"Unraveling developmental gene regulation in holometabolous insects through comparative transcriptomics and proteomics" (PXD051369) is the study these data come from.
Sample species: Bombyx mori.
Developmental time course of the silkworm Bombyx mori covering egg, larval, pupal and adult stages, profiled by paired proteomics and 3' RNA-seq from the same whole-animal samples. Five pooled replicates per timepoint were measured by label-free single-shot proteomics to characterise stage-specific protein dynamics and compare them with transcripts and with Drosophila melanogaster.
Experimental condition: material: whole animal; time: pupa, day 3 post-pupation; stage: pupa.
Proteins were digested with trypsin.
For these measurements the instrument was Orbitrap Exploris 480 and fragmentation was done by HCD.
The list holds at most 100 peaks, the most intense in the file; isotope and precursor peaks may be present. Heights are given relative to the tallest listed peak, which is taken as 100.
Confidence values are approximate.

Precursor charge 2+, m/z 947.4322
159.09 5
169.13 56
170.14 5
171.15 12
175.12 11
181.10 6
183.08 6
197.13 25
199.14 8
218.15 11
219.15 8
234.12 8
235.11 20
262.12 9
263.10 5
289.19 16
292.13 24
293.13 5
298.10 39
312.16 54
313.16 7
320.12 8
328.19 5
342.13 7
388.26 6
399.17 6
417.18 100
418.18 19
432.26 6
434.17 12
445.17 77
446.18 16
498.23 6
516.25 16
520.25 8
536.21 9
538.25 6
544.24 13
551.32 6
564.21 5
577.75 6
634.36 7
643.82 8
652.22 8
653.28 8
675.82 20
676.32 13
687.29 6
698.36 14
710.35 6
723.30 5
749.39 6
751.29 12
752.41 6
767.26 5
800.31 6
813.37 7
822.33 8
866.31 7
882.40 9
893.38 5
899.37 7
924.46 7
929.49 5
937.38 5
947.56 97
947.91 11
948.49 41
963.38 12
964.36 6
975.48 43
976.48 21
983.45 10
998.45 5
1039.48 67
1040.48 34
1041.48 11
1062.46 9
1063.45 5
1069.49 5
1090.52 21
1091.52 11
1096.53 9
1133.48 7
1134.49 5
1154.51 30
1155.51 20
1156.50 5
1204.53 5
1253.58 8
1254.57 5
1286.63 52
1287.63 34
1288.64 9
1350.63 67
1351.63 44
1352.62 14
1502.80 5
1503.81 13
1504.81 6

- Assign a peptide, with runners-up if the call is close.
  [-17.0265]-QADFVPVDPEDM[+15.9949]YVAAK
Match probability: 99%
Alternatives: none close

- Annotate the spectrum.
    183.08 b2
  218.15 y2
  289.19 y3
  298.10 b3
  312.16 internal PVD
  342.13 internal DPE
  388.26 y4
  417.18 a4
  418.18 a4 M+1
  445.17 b4
  446.18 b4 M+1
  516.25 a5
  520.25 y9^2+
  538.25 internal PVDPE
  544.24 b5
  551.32 y5
  577.75 y10^2+
  634.36 y6-CH4SO
  643.82 y12-CH4SO^2+
  653.28 internal PVDPED
  675.82 y12^2+
  676.32 y12^2+ M+1
  698.36 y6
  751.29 internal PEDM[+15.9949]YV
  975.48 y9-CH4SO
  976.48 y9-CH4SO M+1
  1039.48 y9
  1040.48 y9 M+1
  1041.48 y9 M+2
  1154.51 y10
  1155.51 y10 M+1
  1156.50 y10 M+2
  1253.58 y11
  1254.57 y11 M+1
  1286.63 y12-CH4SO
  1287.63 y12-CH4SO M+1
  1288.64 y12-CH4SO M+2
  1350.63 y12
  1351.63 y12 M+1
  1352.62 y12 M+2

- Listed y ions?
  y2, y3, y4, y5, y6, y9, y10, y11 and y12.

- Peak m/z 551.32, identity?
  Ion: y5. m/z: 551.32. Corresponds to the last 5 residues (YVAAK), charge 1+.

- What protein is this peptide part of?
  Transferrin (692564, O97158), residues 68 to 84.

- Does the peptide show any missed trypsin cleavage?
  Missed sites: 0.